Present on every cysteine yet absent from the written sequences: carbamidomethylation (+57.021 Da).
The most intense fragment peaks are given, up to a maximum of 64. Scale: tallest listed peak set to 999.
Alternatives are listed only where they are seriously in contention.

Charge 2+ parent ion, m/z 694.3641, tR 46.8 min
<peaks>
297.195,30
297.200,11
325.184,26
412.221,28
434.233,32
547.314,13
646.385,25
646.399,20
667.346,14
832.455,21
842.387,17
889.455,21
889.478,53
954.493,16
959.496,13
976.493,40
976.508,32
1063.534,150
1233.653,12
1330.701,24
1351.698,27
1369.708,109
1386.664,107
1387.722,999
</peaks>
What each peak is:
parent	1387.722
y11	1063.534
y9	889.478
y4	434.233
y10	976.508
a4	297.195
b5	412.221
b4	325.184
y6	646.385
y14	1330.701
y8	832.455
b11	954.493
y10-17	959.496
y5	547.314
y13	1233.653
Likeliest peptide: GPGLSSGGEVITTGR
Match confidence: secure
PTMs: none
Molecular formula: C57H98N18O22
Calculated monoisotopic mass: 1386.7103 Da
Backbone bonds with an ion: 9 of 14
Order taken from the database: G3-L4, G8-E9, T12-R15

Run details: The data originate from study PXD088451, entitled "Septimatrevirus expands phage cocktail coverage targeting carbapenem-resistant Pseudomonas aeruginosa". Enzyme used for proteolysis: trypsin. Acquisition instrument: timsTOF HT.